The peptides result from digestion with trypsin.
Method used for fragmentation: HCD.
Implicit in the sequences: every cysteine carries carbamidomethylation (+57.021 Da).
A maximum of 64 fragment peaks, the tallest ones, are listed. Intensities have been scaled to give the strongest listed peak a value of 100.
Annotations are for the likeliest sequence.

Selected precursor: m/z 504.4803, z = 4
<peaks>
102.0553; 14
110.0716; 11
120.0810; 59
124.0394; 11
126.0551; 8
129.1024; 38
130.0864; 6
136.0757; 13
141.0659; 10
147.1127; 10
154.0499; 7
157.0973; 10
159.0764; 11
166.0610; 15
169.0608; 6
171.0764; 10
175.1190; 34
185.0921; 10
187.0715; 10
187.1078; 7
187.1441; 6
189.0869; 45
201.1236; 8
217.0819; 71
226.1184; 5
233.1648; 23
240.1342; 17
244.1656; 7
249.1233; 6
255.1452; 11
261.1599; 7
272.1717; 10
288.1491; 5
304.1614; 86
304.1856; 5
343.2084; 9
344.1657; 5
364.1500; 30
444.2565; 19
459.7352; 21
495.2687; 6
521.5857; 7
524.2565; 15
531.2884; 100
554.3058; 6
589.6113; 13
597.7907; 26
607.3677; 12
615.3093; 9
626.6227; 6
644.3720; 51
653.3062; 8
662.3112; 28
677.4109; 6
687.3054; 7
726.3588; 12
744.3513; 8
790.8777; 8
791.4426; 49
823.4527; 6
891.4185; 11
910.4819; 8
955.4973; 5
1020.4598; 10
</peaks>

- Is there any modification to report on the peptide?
  Yes. Modification(s): oxidation on M1.

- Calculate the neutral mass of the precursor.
  (m/z − 1.00728) × 4 = 2013.892 Da.

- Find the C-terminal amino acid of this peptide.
  R, arginine.

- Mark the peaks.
  y1 +R (175.1190) | y2 +E (304.1614) | y4 2+ +RD (288.1491) | y7 2+ +TIE (459.7352) | y8 2+ +E (524.2565) | y9 2+ +F (597.7907) | y10 2+ +E (662.3112) | y11 2+ +K (726.3588) | y12 2+ +E (790.8777) | y14 3+ +GE (589.6113) | y5-NH3 (687.3054) | y10-H2O 2+ (653.3062) | b2-CH4SO (185.0921) | immonium E (102.0553) | immonium F (120.0810)

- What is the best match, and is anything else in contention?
  #1 M(ox)TGEEKEFETIERDER [0.99]

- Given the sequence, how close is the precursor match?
  The calculated m/z comes out at 504.4810, for an error of -1.4 ppm.